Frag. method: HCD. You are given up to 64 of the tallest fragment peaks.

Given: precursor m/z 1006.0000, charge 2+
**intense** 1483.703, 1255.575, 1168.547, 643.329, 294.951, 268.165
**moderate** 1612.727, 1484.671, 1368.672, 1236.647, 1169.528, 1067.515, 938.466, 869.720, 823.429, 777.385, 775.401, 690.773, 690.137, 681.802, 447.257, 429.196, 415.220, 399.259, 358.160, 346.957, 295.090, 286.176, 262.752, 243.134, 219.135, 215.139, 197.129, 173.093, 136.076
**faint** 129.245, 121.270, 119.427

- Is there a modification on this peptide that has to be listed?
  The answer is no.

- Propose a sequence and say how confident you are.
  ITALEDISTEDGDRLYSL
Conf.: 99%

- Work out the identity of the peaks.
  1255.575: y11+; 268.165: b3-H2O+; 1168.547: y10+; 643.329: b6+; 1483.703: y13+; 1368.672: y12+; 1067.515: y9+; 938.466: y8+; 823.429: y7+; 399.259: b4+; 358.160: int LED; 429.196: int ALED; 286.176: b3+; 1612.727: y14+; 197.129: b2-H2O+; 415.220: int TALE; 215.139: b2+; 243.134: int LE; 219.135: y2+; 136.076: imm Y; 173.093: int TA

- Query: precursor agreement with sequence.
  The m/z should be 1005.9969 in theory, so the error is +3.0 ppm.

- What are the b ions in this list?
  b2, b3, b4 and b6.